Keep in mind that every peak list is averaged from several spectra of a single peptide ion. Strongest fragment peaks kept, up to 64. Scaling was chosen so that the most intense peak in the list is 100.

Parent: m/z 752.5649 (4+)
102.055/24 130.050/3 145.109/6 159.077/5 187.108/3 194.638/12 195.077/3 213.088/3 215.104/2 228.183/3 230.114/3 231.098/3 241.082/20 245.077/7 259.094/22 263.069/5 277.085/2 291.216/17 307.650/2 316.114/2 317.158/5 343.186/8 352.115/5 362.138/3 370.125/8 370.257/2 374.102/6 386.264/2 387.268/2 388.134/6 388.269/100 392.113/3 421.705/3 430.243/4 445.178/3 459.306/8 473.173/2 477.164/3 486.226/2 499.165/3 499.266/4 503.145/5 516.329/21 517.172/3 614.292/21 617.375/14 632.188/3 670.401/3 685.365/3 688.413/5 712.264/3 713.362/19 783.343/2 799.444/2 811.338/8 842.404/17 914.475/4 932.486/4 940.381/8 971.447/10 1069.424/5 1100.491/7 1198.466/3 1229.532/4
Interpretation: (+144.10)-GDLS(+79.97)DVEEEEEEEM(+15.99)DVDEATGAPK(+144.10)
Conf.: near certain, 99%
Mods: an iTRAQ 4-plex tag on the N-terminus, phosphorylation on S4, oxidation on M14 and an iTRAQ 4-plex tag on K24 | Formula: C113[13C]6H188N27[15N]2O57PS | Matched intensity: 89% | Taxon: Mus musculus | Residues the ladder does not order: G1-D2, S4-D5, E10-V16, D17-E18
Assignments: {"Imm-E": 102.055, "intact tag": 145.109, "int. TG": 159.077, "int. DV-CO": 187.108, "y2++": 194.638, "int. DV": 215.104, "int. ATG": 230.114, "int. EE-CO": 231.098, "int. EE-H2O": 241.082, "int. DE": 245.077, "int. EE": 259.094, "int. M(+15.99)D": 263.069, "int. EM(+15.99)": 277.085, "y1+": 291.216, "int. DEA": 316.114, "b2+": 317.158, "int. M(+15.99)DV": 362.138, "int. EEE-H2O": 370.125, "y2-H2O+": 370.257, "int. EM(+15.99)D-H2O": 374.102, "int. EEE": 388.134, "y2+": 388.269, "int. EM(+15.99)D": 392.113, "b3+": 430.243, "y3+": 459.306, "int. M(+15.99)DVD": 477.164, "b4-H3PO4+": 499.266, "y4+": 516.329, "int. EEEE": 517.172, "b5-H3PO4+": 614.292, "y5+": 617.375, "y6-H2O+": 670.401, "y6+": 688.413, "b5+": 712.264, "b6-H3PO4+": 713.362, "a6+": 783.343, "y7-H2O+": 799.444, "b6+": 811.338, "b7-H3PO4+": 842.404, "y8-H2O+": 914.475, "y8+": 932.486, "b7+": 940.381, "b8-H3PO4+": 971.447, "b8+": 1069.424, "b9-H3PO4+": 1100.491, "b9+": 1198.466, "b10-H3PO4+": 1229.532}

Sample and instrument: The sample under study is from Mus musculus. Fragmentation technique: HCD.